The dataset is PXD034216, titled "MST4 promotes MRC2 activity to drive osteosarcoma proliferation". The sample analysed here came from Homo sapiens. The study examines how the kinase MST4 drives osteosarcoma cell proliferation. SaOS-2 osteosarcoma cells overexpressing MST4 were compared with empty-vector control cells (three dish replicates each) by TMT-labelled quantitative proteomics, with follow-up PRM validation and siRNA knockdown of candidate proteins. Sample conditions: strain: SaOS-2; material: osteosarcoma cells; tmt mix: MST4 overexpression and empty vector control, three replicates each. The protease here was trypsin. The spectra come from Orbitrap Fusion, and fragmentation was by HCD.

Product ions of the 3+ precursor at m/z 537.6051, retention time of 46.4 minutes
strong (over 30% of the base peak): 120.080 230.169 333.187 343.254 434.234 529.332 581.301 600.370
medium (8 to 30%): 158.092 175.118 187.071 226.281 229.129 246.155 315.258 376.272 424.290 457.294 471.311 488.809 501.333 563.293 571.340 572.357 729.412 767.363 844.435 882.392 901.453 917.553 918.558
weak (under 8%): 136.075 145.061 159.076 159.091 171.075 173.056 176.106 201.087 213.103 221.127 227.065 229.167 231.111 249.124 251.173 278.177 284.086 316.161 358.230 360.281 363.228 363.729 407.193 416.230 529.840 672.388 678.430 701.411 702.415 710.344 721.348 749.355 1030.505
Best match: [+229.1629]-LWAEDGEFTSAR, probability 99%
PTMs: a TMT 6/10/11-plex tag on the N-terminus; Calculated monoisotopic mass: 1609.7939 Da; Mass error: -0.3 ppm; Source protein: PALM2-AKAP2 fusion protein (PALM2AKAP2, Q9Y2D5); Position in protein: 661-672; Protein's organism: Homo sapiens; Residues whose order the peaks leave open: none
Identified fragments: {"120.080": "Imm-F", "230.169": "intact tag", "343.254": "b1", "434.234": "y4", "529.332": "b2", "600.370": "b3", "581.301": "y5", "333.187": "y3", "175.118": "y1", "844.435": "b5", "158.092": "y1-NH3", "767.363": "y7", "901.453": "b6", "315.258": "a1", "729.412": "b4", "882.392": "y8", "501.333": "a2", "246.155": "y2", "187.071": "internal GE", "229.129": "y2-NH3", "563.293": "y5-H2O", "173.056": "internal DG", "159.076": "internal SA", "159.091": "Imm-W", "231.111": "internal FT-H2O", "249.124": "internal FT", "407.193": "internal FTSA", "710.344": "y6", "201.087": "internal AE", "701.411": "a4", "316.161": "y3-NH3", "1030.505": "b7", "145.061": "internal DG-CO", "749.355": "y7-H2O", "221.127": "internal FT-CO"}